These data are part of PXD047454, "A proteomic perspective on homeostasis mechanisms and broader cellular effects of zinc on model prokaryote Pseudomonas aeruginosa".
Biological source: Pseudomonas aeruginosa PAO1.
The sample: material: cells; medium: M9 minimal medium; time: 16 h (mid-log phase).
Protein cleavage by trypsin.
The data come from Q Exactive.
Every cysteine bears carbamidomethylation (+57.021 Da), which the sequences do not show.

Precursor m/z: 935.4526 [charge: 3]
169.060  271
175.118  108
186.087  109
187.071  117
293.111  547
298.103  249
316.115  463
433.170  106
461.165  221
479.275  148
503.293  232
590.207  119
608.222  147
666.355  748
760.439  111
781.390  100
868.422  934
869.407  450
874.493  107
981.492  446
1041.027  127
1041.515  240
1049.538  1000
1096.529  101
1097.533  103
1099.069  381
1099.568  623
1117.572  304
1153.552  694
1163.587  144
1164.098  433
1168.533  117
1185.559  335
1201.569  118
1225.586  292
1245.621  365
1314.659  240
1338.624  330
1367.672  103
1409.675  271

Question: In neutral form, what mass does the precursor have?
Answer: It is 2803.336 Da, since (m/z − 1.00728) × 3 gives that value.

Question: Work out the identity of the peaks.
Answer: 175.12 = y1 | 503.29 = y4 | 666.36 = y5 | 781.39 = y6 | 868.42 = y7 | 981.49 = y8 | 1096.53 = y9 | 1153.55 = y10 | 1338.62 = y12 | 1409.68 = y13 | 1049.54 = y19^2 | 1099.07 = y20^2 | 1163.59 = y21^2 | 187.07 = b2 | 316.12 = b3 | 608.22 = b5 | 1185.56 = b10 | 1041.03 = y19-NH3^2 | 169.06 = b2-H2O | 298.10 = b3-H2O | 461.17 = b4-H2O | 590.21 = b5-H2O | 1168.53 = b10-NH3 | 186.09 = int. AN | 293.11 = int. EY | 479.28 = int. PRPQ | 1097.53 = y9 isotope | 1099.57 = y20^2 isotope

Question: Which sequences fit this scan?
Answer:
1) EGEYEVPRPQPLANAGDISDYSLQR (0.99)

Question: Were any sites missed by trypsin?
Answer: Zero missed sites.

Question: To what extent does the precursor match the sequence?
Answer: Error in ppm: -1.9 (calculated m/z 935.4544).

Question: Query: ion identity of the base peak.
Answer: The peak at m/z 1049.538 belongs to y19^2, i.e. the last 19 residues (PRPQPLANAGDISDYSLQR), charge 2+.